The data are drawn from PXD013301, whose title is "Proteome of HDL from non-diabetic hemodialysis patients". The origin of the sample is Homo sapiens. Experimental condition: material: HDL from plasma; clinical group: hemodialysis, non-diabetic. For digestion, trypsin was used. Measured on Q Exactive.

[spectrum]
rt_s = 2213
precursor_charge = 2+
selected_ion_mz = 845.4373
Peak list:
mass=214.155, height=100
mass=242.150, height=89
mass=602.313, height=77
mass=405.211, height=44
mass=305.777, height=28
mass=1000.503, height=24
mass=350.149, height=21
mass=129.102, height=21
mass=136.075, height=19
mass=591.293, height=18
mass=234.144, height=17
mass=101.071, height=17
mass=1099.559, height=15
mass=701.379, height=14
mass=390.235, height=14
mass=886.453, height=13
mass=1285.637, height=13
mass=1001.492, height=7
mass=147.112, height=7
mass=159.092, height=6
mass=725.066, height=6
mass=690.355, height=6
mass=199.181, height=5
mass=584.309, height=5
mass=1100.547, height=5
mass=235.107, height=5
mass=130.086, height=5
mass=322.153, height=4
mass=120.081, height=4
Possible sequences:
- [+57.0215]-ALYWVNGQVPDGVSK (confidence 0.75)
Observed mass: 1688.860 Da
Identified fragments: 101.071 -> a1, 129.102 -> y1-H2O, 130.086 -> y1-NH3, 136.075 -> imm(Y), 147.112 -> y1, 159.092 -> imm(W), 214.155 -> a2, 234.144 -> y2, 242.150 -> b2, 322.153 -> YW-CO internal, 350.149 -> YW internal, 390.235 -> y4, 405.211 -> b3, 584.309 -> y6-H2O, 591.293 -> b4, 602.313 -> y6, 690.355 -> b5, 701.379 -> y7, 886.453 -> y9, 1000.503 -> y10, 1099.559 -> y11, 1285.637 -> y12